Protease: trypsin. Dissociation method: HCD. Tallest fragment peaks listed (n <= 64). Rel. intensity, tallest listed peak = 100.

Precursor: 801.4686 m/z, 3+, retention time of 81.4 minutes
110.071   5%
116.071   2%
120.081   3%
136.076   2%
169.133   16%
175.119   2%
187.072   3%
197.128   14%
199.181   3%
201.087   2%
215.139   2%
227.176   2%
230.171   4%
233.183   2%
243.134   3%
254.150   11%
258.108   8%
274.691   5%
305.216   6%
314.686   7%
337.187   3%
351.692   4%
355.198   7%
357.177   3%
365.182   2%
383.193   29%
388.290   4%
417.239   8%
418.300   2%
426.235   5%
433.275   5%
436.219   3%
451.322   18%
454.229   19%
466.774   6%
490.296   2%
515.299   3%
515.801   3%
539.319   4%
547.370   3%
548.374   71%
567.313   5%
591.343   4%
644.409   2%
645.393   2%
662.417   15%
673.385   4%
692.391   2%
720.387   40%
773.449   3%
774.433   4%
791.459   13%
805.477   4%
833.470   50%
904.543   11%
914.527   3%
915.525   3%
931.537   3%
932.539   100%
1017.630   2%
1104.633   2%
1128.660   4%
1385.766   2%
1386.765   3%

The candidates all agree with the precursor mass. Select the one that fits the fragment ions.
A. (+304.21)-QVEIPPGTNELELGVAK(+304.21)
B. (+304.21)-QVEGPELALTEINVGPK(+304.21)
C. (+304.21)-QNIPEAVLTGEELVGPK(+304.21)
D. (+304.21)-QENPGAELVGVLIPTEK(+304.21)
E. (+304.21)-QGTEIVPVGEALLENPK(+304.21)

E fits best. Count of matched b and y ions: 2 for A, 4 for B, 4 for C, 2 for D and 15 for E.

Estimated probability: 99%
Fragment ions:
b6	932.539
y2	548.374
b5	833.470
b4	720.387
int PVGE	383.193
int LENP	454.229
y1	451.322
int VP-CO	169.133
y3	662.417
int VP	197.128
y4	791.459
y5	904.543
int PVG	254.150
int GEA	258.108
tag ion	305.216
int PVGEAL	567.313
b1	433.275
y2(2+)	274.691
a5	805.477
b8	1128.660
b3	591.343
y4-NH3	774.433
y4-H2O	773.449
int EI	243.134
int GE	187.072
b6-H2O	914.527
int LL-CO	199.181
int LEN	357.177
b11 13C	1386.765
y3-NH3	645.393
int EA	201.087
int LL	227.176
y3-H2O	644.409
int EI-CO	215.139
a4	692.391
b11	1385.766
b2	490.296
y6	1017.630